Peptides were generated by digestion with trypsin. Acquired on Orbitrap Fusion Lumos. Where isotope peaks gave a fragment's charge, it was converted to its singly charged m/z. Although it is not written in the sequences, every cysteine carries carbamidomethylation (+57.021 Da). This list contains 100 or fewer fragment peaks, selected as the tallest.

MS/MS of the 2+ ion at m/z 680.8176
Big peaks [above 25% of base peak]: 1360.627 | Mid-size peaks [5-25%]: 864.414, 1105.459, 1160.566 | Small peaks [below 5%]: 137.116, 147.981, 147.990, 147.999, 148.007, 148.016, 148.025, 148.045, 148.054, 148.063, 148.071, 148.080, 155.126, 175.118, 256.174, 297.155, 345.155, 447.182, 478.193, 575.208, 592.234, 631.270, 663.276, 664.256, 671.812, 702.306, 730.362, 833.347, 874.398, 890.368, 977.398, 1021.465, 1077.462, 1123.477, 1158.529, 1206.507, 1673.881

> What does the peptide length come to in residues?
12 residues in total.

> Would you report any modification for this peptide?
Yes. Present: a heavy SILAC label on R2 and a heavy SILAC label on K12.

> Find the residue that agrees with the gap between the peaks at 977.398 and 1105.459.
That is a gap of 128.061, so it matches glutamine (Q) (residue mass 128.059).

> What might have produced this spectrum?
1. AR(+10.01)DYDAMGSQTK(+8.01) (confidence 99%)

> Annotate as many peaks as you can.
155.126 [y1 +K(+8.01)]; 256.174 [y2 +T]; 730.362 [y7]; 1123.477 [y10 +DYD]; 631.270 [b5]; 702.306 [b6 +A]; 833.347 [b7 +M]; 890.368 [b8 +G]; 977.398 [b9 +S]; 1105.459 [b10 +Q]; 1206.507 [b11 +T]; 137.116 [y1-18]; 1077.462 [a10]; 671.812 [prec-18^2]; 1360.627 [prec]

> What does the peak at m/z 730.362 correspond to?
At m/z 730.362: y7, corresponding to the last 7 residues (AMGSQTK), charge 1+.

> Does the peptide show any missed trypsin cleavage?
Zero missed sites.

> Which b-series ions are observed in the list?
b5, b6, b7, b8, b9, b10 and b11.

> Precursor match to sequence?
Compared with the calculated m/z (680.8177), the error amounts to -0.1 ppm.